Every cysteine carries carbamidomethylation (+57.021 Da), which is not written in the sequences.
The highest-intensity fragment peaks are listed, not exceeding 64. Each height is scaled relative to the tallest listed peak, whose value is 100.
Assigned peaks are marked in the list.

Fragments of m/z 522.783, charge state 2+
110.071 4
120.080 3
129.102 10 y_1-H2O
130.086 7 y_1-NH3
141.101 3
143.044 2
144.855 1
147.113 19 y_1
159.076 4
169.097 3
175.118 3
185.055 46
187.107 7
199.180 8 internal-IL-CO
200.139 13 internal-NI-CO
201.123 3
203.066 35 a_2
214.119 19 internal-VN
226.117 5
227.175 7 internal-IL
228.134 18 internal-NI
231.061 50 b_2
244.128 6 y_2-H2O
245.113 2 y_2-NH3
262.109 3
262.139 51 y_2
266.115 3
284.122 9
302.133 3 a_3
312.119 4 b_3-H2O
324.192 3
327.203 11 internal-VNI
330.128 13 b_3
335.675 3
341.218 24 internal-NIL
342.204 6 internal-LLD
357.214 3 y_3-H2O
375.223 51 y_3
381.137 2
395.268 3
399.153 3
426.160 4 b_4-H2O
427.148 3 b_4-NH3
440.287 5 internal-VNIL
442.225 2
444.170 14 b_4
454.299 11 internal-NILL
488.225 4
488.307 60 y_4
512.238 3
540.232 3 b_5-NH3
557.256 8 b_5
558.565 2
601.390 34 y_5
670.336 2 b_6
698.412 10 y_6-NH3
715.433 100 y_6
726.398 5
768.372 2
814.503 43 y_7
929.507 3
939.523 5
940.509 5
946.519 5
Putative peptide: DDVNILLDK [almost certain]
Molecular formula: C45H77N11O17
Calculated monoisotopic mass: 1043.5499 Da
Intensity explained: 82%
Bond coverage: 7 of 8
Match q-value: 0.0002
Precursor neutral mass: 1043.551 Da
Stretches of unproven order: none

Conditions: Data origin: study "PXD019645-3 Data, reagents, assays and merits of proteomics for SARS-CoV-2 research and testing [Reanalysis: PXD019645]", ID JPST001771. Sample conditions: material: cells. The digesting enzyme was trypsin. The mass spectrometer used for acquisition was Orbitrap Fusion Lumos.